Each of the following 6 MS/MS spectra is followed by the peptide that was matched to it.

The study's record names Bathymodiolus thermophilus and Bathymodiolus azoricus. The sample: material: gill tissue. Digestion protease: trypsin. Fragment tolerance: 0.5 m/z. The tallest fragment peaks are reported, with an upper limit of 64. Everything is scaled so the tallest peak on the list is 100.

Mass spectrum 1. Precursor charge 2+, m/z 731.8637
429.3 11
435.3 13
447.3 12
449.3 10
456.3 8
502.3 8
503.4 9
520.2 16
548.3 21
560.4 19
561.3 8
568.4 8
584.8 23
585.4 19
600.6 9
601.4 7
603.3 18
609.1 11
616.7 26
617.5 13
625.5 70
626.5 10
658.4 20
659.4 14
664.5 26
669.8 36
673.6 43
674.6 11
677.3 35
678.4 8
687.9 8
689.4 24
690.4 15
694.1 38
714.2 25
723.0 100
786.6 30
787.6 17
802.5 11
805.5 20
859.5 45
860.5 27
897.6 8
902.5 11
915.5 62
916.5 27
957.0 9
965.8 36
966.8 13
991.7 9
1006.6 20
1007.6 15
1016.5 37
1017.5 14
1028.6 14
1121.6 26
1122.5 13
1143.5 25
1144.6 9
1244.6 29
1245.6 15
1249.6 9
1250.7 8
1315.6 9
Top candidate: YGVDIEKPNPMTV [99%]
Peaks accounted for:
y4-H2O: 429.3
b4: 435.3
y4: 447.3
a5: 520.2
b5: 548.3
y5: 561.3
y6: 658.4
b12 2+: 673.6
b6: 677.3
b6 13C: 678.4
prec-H2O 2+: 723.0
y7: 786.6
y7 13C: 787.6
b7: 805.5
b8: 902.5
y8: 915.5
y8 13C: 916.5
b9: 1016.5
b9 13C: 1017.5
y9: 1028.6
y10: 1143.5
y10 13C: 1144.6
b11: 1244.6
b11 13C: 1245.6

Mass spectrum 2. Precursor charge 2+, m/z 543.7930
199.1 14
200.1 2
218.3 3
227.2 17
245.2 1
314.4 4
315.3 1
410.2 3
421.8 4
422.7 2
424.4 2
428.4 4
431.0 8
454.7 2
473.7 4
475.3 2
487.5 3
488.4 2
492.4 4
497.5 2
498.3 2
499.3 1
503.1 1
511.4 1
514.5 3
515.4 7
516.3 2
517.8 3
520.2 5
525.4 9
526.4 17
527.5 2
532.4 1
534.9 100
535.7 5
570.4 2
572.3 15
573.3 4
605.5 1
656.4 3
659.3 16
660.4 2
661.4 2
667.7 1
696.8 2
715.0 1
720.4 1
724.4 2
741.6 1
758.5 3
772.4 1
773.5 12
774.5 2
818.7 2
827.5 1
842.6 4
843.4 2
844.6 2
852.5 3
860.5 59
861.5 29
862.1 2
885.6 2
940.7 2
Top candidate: LLSNSPEQAK [99%]
Peaks accounted for:
a2: 199.1
y2: 218.3
b2: 227.2
b3: 314.4
b4-H2O: 410.2
b4: 428.4
b5-H2O: 497.5
b5-NH3: 498.3
b5: 515.4
b5 13C: 516.3
prec-H2O 2+: 534.9
y5: 572.3
y5 13C: 573.3
y6: 659.3
y6 13C: 660.4
y7: 773.5
y7 13C: 774.5
y8-H2O: 842.6
b8-NH3: 852.5
y8: 860.5
y8 13C: 861.5

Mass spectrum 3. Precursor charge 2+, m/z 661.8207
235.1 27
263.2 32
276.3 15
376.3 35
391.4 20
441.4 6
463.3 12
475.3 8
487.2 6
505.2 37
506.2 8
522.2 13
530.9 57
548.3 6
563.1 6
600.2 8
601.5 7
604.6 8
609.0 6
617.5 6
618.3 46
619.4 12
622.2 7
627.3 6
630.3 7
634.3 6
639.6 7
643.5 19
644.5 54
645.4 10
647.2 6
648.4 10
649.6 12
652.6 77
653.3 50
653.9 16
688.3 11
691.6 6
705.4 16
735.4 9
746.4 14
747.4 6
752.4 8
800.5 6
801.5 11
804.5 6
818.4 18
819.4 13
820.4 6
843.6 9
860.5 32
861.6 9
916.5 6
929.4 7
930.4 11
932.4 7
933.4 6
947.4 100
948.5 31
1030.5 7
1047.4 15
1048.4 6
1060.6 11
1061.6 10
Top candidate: DFISNQLNDTR [99%]
Peaks accounted for:
a2: 235.1
b2: 263.2
y2: 276.3
b3: 376.3
y3: 391.4
b4: 463.3
y4-H2O: 487.2
y4: 505.2
y4 13C: 506.2
y9 2+: 530.9
y5: 618.3
y5 13C: 619.4
prec-H2O 2+: 652.6
b6-NH3: 688.3
b6: 705.4
y6: 746.4
y6 13C: 747.4
b7-H2O: 800.5
b7-NH3: 801.5
b7: 818.4
y7: 860.5
y7 13C: 861.6
y8-NH3: 930.4
b8: 932.4
y8: 947.4
y8 13C: 948.5
b9-NH3: 1030.5
b9: 1047.4
b9 13C: 1048.4
y9: 1060.6

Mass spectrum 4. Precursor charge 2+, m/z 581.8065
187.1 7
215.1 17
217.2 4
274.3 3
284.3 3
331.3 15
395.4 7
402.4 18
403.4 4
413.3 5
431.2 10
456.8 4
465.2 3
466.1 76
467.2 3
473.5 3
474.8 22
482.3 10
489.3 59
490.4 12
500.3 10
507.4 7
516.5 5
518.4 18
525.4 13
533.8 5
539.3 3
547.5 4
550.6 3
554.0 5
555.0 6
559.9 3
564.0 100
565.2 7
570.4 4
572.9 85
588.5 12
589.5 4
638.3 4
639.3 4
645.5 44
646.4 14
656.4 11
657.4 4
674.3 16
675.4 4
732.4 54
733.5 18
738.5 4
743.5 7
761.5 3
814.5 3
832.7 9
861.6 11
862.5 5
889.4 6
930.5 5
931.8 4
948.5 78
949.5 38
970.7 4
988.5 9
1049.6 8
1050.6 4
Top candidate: ITSESGVSAGVR [99%]
Peaks accounted for:
a2: 187.1
b2: 215.1
b3-H2O: 284.3
y3: 331.3
y4: 402.4
b4-H2O: 413.3
b4: 431.2
y10 2+: 474.8
y5: 489.3
y5 13C: 490.4
b5-H2O: 500.3
b5: 518.4
y11 2+: 525.4
y6-H2O: 570.4
prec-H2O 2+: 572.9
y6: 588.5
y6 13C: 589.5
y7: 645.5
y7 13C: 646.4
b7-H2O: 656.4
b7-H2O 13C: 657.4
b7: 674.3
b7 13C: 675.4
y8: 732.4
y8 13C: 733.5
b8-H2O: 743.5
b8: 761.5
b9-H2O: 814.5
y9: 861.6
y9 13C: 862.5
b10: 889.4
y10-H2O: 930.5
y10: 948.5
y10 13C: 949.5
b11: 988.5
y11: 1049.6
y11 13C: 1050.6

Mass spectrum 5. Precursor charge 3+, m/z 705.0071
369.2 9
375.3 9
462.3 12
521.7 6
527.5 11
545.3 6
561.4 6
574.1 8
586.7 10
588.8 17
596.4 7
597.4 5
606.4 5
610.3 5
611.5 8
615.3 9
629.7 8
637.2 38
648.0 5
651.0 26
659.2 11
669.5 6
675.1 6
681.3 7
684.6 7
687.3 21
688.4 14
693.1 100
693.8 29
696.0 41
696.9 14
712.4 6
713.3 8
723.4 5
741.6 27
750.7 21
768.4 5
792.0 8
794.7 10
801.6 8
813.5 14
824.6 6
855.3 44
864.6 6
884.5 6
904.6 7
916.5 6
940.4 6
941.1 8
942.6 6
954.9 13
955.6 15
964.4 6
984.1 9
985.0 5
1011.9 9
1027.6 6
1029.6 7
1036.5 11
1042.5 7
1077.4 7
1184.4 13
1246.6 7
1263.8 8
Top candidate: DATVNITNLETGATWEYSK [90%]
Peaks accounted for:
b4-H2O: 369.2
y9 2+: 521.7
b10-H2O 2+: 527.5
b11 2+ or y10 2+: 586.7
b12 2+: 615.3
b13 2+: 651.0
a7: 687.3
y5: 712.4
y13-H2O 2+: 741.6
y13 2+: 750.7
b15 2+: 794.7
y6: 813.5
y15-H2O 2+ or y15-NH3 2+: 855.3
y7: 884.5
b17 2+: 940.4
b9: 942.6
b18 2+: 984.1
y9: 1042.5

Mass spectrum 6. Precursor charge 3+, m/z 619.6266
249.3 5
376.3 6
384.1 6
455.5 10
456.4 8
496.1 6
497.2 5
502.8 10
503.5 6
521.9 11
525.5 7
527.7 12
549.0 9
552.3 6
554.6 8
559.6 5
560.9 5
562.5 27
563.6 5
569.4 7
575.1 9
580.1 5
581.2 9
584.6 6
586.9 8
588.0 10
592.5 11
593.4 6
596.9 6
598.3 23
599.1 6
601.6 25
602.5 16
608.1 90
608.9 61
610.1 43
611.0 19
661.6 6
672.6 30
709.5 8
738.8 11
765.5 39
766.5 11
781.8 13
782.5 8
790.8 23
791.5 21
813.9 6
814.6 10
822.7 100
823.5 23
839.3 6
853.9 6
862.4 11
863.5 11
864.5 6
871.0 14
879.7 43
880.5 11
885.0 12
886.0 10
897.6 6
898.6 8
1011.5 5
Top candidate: VNNWEWM(+15.99)DTYLNKK [99%]
Peaks accounted for:
b4-H2O: 496.1
y12 3+: 549.0
b9-H2O 2+: 588.0
b9 2+: 596.9
y9 2+: 608.1
y10 2+: 672.6
y11 2+: 765.5
y12 2+: 822.7
y13 2+: 879.7